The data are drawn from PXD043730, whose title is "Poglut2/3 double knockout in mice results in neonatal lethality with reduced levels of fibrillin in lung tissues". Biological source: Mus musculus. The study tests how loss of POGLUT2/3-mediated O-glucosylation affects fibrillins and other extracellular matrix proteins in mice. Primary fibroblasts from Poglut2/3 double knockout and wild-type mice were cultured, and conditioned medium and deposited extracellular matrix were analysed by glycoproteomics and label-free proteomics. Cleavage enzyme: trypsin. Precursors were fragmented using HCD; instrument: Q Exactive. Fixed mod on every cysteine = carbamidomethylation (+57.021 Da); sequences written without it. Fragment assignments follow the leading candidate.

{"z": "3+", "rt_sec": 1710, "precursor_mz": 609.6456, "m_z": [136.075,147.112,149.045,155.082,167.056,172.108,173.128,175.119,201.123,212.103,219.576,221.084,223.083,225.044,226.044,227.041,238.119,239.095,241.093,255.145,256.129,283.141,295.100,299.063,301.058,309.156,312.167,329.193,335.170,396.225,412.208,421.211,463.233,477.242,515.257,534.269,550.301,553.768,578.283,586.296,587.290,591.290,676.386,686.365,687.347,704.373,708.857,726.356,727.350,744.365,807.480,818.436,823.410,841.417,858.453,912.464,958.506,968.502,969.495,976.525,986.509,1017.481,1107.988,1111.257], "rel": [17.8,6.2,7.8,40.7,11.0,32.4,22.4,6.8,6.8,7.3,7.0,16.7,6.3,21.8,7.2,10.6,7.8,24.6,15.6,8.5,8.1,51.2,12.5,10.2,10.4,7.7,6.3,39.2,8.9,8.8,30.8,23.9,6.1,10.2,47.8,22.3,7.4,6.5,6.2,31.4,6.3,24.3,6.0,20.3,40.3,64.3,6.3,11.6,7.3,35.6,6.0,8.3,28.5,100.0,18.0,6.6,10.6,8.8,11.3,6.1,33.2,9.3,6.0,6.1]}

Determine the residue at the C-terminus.
That is arginine (R).

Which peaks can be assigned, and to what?
841.417 [y(9)]; 704.373 [b(8)]; 283.141 [int. GPQ]; 515.257 [y(5)]; 155.082 [b(2)]; 687.347 [y(7)]; 329.193 [y(3)]; 744.365 [y(8)]; 986.509 [b(11)]; 586.296 [y(6)]; 412.208 [y(9)-H2O^2]; 823.410 [y(9)-H2O]; 591.290 [b(7)]; 421.211 [y(9)^2]; 534.269 [b(6)]; 686.365 [b(8)-H2O]; 858.453 [b(10)]; 726.356 [y(8)-H2O]; 958.506 [a(11)]; 335.170 [y(7)-H2O^2]; 968.502 [b(11)-H2O]; 396.225 [int. PQGL]; 256.129 [int. PGT]; 238.119 [int. PGT-H2O]; 309.156 [b(4)]; 550.301 [int. PGPQGL]; 175.119 [y(1)]; 553.768 [y(12)-NH3^2]; 312.167 [y(3)-NH3]

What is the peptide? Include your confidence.
GPPGPQGLPGQPGTAGEPGR
How sure: 0.99

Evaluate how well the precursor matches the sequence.
Error in ppm: +4.3 (calculated m/z 609.6430).